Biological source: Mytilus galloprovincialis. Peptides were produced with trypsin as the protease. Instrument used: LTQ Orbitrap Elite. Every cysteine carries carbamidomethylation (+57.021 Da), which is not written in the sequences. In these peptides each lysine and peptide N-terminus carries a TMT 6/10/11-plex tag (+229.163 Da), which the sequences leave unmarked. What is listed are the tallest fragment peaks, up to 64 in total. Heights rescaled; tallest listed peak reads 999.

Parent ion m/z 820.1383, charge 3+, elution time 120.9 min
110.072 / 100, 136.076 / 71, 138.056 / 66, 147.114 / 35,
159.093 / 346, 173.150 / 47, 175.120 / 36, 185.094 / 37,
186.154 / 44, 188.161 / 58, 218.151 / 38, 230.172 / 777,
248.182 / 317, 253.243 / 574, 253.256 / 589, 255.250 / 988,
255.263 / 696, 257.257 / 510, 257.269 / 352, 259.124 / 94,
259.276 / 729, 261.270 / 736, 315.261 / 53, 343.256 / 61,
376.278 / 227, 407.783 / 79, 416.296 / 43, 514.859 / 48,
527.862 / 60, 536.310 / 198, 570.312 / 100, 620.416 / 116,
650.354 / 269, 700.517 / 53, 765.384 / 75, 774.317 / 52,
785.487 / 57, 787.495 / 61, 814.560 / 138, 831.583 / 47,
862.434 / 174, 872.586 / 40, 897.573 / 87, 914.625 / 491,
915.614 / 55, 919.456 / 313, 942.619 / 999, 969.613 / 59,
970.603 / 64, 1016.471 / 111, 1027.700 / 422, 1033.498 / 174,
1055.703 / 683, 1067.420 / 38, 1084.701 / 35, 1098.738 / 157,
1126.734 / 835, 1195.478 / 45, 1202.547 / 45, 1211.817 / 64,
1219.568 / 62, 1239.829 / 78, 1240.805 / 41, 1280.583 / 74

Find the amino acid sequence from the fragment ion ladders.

Neutral mass 2457.393 Da (precursor m/z 820.1383, 3+).

Series: y; read from: C-terminus; start: water plus a proton (19.018):
y1 376.278: +357.260 = K(+229.16)
y2 536.310: +160.032 = C(+57.02)
y3 650.354: +114.044 = N
y4 765.384: +115.030 = D
y5 862.434: +97.050 = P
y6 919.456: +57.022 = G
y7 1033.498: +114.042 = N
y8 1219.568: +186.070 = W
Whole peptide (MH+) minus the last y ion: 1238.83 = a gap that this step does not resolve

Reading the b ions from the N-terminus, with a proton (1.007) as the start:
b1 343.256: +342.249 = L/I with the terminal +229.16
b2 700.517: +357.261 = K(+229.16)
b3 814.560: +114.043 = N
b4 942.619: +128.059 = Q
b5 1055.703: +113.084 = L/I
b6 1126.734: +71.031 = A
b7 1239.829: +113.095 = L/I

This spectrum was matched to LKNQIALWNGPDNCK, which has a computed mass of 2457.377 Da. Caveat: nothing in these steps tells L from I.

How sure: 99%
Assignments:
y1 +K: 376.28
y2 +C: 536.31
y3 +N: 650.35
y4 +D: 765.38
y5 +P: 862.43
y6 +G: 919.46
y7 +N: 1033.50
y8 +W: 1219.57
b1 +L: 343.26
b2 +K: 700.52
b3 +N: 814.56
b3^2: 407.78
b4 +Q: 942.62
b5 +I: 1055.70
b6 +A: 1126.73
b7 +L: 1239.83
b7^2: 620.42
y7-17: 1016.47
y8-17: 1202.55
a1: 315.26
a4: 914.63
imm W: 159.09
whole tag: 230.17